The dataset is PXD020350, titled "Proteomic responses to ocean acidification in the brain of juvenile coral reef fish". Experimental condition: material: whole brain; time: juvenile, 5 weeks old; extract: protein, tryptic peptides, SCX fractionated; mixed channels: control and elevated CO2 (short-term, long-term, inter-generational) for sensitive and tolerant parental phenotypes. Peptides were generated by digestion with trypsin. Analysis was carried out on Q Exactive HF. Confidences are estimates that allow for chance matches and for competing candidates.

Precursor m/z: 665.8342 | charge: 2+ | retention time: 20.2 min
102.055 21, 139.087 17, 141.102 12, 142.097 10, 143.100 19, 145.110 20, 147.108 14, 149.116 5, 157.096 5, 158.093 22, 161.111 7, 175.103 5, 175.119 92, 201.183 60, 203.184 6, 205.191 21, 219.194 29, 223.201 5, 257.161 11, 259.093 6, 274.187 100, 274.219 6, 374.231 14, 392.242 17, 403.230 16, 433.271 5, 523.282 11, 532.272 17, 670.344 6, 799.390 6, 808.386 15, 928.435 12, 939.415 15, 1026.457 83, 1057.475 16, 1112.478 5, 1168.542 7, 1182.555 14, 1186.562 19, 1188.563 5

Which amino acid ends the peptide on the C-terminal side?
R = arginine.

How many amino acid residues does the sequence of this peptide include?
Its length is 8 residues.

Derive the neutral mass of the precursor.
1329.654 Da = 2 × (m/z − 1.00728).

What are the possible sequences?
[iTRAQ8plex]-SMFEEEVR
Conf.: firm

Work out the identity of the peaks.
immonium E: 102.055
y1-NH3: 158.093
y1: 175.119
y2-NH3: 257.161
internal EE: 259.093
y2: 274.187
b1: 392.242
y3: 403.230
b2: 523.282
y4: 532.272
b3: 670.344
b4: 799.390
y6: 808.386
b5: 928.435
y7: 939.415
b6: 1057.475